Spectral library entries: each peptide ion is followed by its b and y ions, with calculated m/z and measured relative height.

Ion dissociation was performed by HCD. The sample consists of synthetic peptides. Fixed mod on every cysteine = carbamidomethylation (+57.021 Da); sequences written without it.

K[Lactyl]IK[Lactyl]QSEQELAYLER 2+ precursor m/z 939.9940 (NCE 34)
175.119:37% y1
304.162:13% y2
314.207:32% b2
417.246:19% y3
514.324:38% b3
580.309:22% y4
642.382:5% b4
651.346:26% y5
764.430:27% y6
893.473:16% y7
1021.531:33% y8
1150.574:31% y9
1237.606:100% y10
1365.664:67% y11
1565.781:81% y12
1678.865:6% y13

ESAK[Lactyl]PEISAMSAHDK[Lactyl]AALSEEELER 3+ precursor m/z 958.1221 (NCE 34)
175.119:41% y1
217.082:7% b2
417.246:11% y3
546.288:6% y4
799.886:7% y13^2+
891.405:25% y7
944.441:9% y16^2+
1004.490:20% y8
1023.476:24% y18^2+
1075.527:19% y9
1080.018:18% y19^2+
1144.539:8% y20^2+
1146.564:25% y10
1193.066:100% y21^2+
1346.680:21% y11
1461.707:19% y12
1598.766:20% y13
1756.835:10% y15

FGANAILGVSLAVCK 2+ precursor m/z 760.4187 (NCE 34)
147.113:12% y1
205.097:32% b2
276.134:21% b3
307.143:65% y2
390.177:15% b4
406.212:31% y3
461.214:32% b5
477.249:32% y4
574.298:11% b6
590.333:13% y5
677.365:33% y6
776.433:10% y7
833.455:79% y8
946.539:100% y9
1059.623:36% y10
1130.660:14% y11
1244.703:6% y12

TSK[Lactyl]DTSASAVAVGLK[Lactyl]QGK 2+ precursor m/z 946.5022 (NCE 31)
147.113:23% y1
189.087:12% b2
204.134:24% y2
332.193:27% y3
389.203:22% b3
504.230:22% b4
532.309:37% y4
546.264:2% b11^2+
605.278:11% b5
624.309:2% b13^2+
645.393:15% y5
702.414:100% y6
763.347:8% b7
801.483:51% y7
850.379:3% b8
872.520:94% y8
921.416:1% b9
971.588:44% y9
1020.484:11% b10
1042.625:36% y10
1129.658:48% y11
1200.695:42% y12
1287.727:32% y13
1360.695:4% b14
1388.774:12% y14
1503.801:14% y15

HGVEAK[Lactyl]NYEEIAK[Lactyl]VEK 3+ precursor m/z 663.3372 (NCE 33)
147.113:34% y1
195.088:10% b2
212.103:9% b4^2+
276.155:15% y2
294.156:17% b3
347.680:15% b6^2+
375.224:22% y3
404.701:9% b7^2+
423.199:21% b4
486.233:31% b8^2+
494.236:52% b5
575.340:37% y4
646.377:65% y5
694.352:58% b6
759.461:41% y6
808.395:100% b7
888.504:64% y7
971.458:18% b8
1017.546:59% y8
1100.501:14% b9
1180.610:13% y9
1229.543:23% b10

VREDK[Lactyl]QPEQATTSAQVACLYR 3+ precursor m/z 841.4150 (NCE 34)
175.119:22% y1
338.182:9% y2
414.714:4% b6^2+
451.266:6% y3
500.246:14% b4
591.791:5% b9^2+
627.310:10% b10^2+
677.833:3% b11^2+
700.362:19% b5
828.421:100% b6
1054.516:21% b8
1182.575:12% b9
1212.085:6% y20^2+
1253.612:12% b10
1354.660:7% b11

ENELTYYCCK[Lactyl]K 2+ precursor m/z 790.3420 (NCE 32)
147.113:56% y1
244.093:100% b2
347.229:44% y2
373.135:87% b3
486.219:15% b4
587.267:10% b5
667.290:5% y4
750.330:1% b6
1073.424:2% b8
1450.634:23% y10

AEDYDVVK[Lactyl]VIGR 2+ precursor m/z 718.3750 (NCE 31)
175.119:100% y1
201.087:44% b2
232.140:26% y2
316.114:32% b3
345.224:26% y3
444.293:13% y4
479.177:1% b4
496.732:1% b8^2+
546.266:3% b9^2+
594.204:8% b5
618.335:9% y10^2+
644.409:25% y5
693.273:5% b6
743.477:30% y6
842.546:22% y7
957.573:30% y8
992.457:2% b8
1120.636:16% y9
1204.610:1% b10

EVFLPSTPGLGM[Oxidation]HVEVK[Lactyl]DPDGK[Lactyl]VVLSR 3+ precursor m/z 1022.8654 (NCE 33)
175.119:42% y1
229.118:85% b2
375.235:12% y3
376.187:36% b3
830.509:38% y7
1042.589:100% y9
1147.096:31% y20^2+
1289.663:50% y23^2+
1357.732:24% y11
1456.801:13% y12
1585.843:13% y13

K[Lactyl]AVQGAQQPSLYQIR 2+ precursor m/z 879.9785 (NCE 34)
175.119:19% y1
272.160:41% b2
288.203:10% y2
371.229:45% b3
416.262:11% y3
499.287:7% b4
556.309:4% b5
579.325:13% y4
627.346:6% b6
692.409:4% y5
755.405:2% b7
779.441:4% y6
876.494:100% y7
1004.552:28% y8
1132.611:30% y9
1203.648:20% y10
1260.670:65% y11
1388.728:38% y12
1487.797:14% y13
1558.834:5% y14

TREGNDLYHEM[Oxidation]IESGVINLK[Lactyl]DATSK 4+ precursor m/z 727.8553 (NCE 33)
147.113:16% y1
234.145:12% y2
241.129:2% y6^3+
258.156:1% b2
335.193:13% y3
337.149:1% b6^2+
361.190:4% y6^2+
393.691:1% b7^2+
406.230:15% y4
417.732:9% y7^2+
444.220:1% b4
454.863:1% b11^3+
474.753:3% y8^2+
521.257:37% y5
531.295:3% y9^2+
543.752:6% b9^2+
558.263:2% b5
564.583:1% b14^3+
583.590:1% b15^3+
608.273:17% b10^2+
654.307:1% b17^3+
673.290:17% b6
681.791:58% b11^2+
721.373:65% y6
730.016:3% b19^3+
738.333:34% b12^2+
786.374:7% b7
802.854:40% b13^2+
834.457:32% y7
846.370:15% b14^2+
874.881:100% b15^2+
892.425:12% b23^3+
921.436:4% b24^3+
924.415:66% b16^2+
948.500:65% y8
949.437:12% b8
980.957:11% b17^2+
1037.979:14% b18^2+
1061.584:14% y9
1086.496:13% b9
1094.521:6% b19^2+
1215.539:9% b10
1475.658:1% b12
1604.701:1% b13

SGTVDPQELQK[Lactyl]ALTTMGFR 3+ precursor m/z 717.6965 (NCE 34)
145.061:5% b2
175.119:21% y1
246.108:25% b3
322.187:6% y2
345.177:6% b4
379.209:22% y3
460.204:16% b5
510.249:28% y4
548.795:2% y9^2+
611.297:47% y5
628.312:4% b11^2+
685.315:9% b7
712.345:100% y6
814.358:18% b8
825.429:88% y7
846.443:6% y14^2+
896.466:82% y8
927.442:12% b9
1055.500:15% b10
1096.582:41% y9
1224.641:17% y10
1255.616:4% b11
1326.654:4% b12
1337.725:9% y11
1466.767:7% y12

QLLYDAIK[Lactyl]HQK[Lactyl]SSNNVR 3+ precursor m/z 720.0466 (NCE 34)
175.119:62% y1
242.150:49% b2
355.234:24% b3
571.289:47% y9^2+
589.305:17% y5
671.347:61% y10^2+
676.337:69% y6
727.889:31% y11^2+
763.408:59% y12^2+
820.921:57% y13^2+
876.453:81% y7
902.453:78% y14^2+
958.995:74% y15^2+
1004.512:90% y8
1141.571:100% y9
1341.687:46% y10

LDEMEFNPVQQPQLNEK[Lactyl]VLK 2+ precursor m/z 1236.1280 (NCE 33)
147.113:10% y1
229.118:13% b2
260.197:12% y2
358.161:25% b3
359.265:6% y3
489.201:8% b4
559.381:15% y4
618.244:5% b5
688.424:9% y5
765.312:5% b6
802.467:17% y6
879.355:6% b7
915.551:11% y7
1140.662:100% y9
1268.721:14% y10
1396.779:11% y11
1592.901:48% y13
1706.944:6% y14
1854.012:5% y15